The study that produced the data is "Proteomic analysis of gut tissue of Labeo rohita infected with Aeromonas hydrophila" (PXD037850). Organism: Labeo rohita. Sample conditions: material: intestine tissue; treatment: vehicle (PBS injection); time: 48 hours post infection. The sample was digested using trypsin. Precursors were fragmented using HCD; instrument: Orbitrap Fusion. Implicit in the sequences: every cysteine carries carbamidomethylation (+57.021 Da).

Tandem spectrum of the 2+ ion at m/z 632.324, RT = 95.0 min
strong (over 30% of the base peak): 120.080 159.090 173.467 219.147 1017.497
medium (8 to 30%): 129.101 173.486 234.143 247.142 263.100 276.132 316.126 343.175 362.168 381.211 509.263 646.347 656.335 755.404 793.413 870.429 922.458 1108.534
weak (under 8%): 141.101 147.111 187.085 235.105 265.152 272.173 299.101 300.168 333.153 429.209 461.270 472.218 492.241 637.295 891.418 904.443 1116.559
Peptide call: FVFDVFQFSK
Match confidence: 0.99
Mods: none
Elemental formula: C64H86N12O15
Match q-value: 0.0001
Protein's organism: Labeo rohita
Peak assignments: 120.080 = imm. F, 129.101 = y1-18, 147.111 = y1, 219.147 = a2, 234.143 = y2, 235.105 = int. FS, 247.142 = b2, 263.100 = int. FD, 276.132 = int. FQ, 362.168 = int. VFD, 381.211 = y3, 492.241 = y4-17, 509.263 = y4, 656.335 = y5, 755.404 = y6, 870.429 = y7, 1017.497 = y8, 1116.559 = y9